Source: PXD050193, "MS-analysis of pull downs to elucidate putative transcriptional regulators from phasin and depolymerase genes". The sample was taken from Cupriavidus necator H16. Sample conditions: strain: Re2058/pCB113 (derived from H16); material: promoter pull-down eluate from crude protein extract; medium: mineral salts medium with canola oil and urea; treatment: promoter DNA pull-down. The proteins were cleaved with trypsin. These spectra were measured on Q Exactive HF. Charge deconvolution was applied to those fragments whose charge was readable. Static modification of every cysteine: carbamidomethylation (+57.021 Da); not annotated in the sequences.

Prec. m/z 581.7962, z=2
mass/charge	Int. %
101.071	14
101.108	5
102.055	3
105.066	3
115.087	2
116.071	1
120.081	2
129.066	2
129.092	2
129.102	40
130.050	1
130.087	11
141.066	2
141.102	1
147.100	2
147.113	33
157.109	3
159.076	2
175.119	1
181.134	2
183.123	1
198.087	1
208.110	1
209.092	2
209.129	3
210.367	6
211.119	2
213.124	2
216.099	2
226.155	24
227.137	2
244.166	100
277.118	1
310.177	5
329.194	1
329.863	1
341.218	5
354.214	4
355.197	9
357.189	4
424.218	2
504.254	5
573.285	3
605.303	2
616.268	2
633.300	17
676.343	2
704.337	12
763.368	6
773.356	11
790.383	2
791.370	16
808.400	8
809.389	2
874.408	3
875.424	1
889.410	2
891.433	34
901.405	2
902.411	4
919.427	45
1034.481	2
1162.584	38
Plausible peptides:
#1 RAEFEASQPK (99%)
Theoretical neutral mass: 1161.5778 Da | Error: +0.0 ppm | Protein's organism: Cupriavidus necator | Measured neutral mass: 1161.578 Da
Assigned peaks: 147.113 -> y1, 244.166 -> y2, 357.189 -> b3, 504.254 -> b4, 633.300 -> b5, 704.337 -> b6, 791.370 -> b7, 919.427 -> b8, 129.102 -> y1-H2O, 130.087 -> y1-NH3, 226.155 -> y2-H2O, 227.137 -> y2-NH3, 354.214 -> y3-H2O, 355.197 -> y3-NH3, 211.119 -> b2-NH3, 616.268 -> b5-NH3, 773.356 -> b7-H2O, 329.194 -> a3, 605.303 -> a5, 676.343 -> a6, 891.433 -> a8, 573.285 -> parent-NH3^2, 1162.584 -> parent, 141.066 -> internal AS-H2O, 159.076 -> internal AS, 198.087 -> internal SQ-H2O, 216.099 -> internal SQ, 277.118 -> internal EF, 101.071 -> Q immonium, 101.108 -> K immonium, 102.055 -> E immonium, 120.081 -> F immonium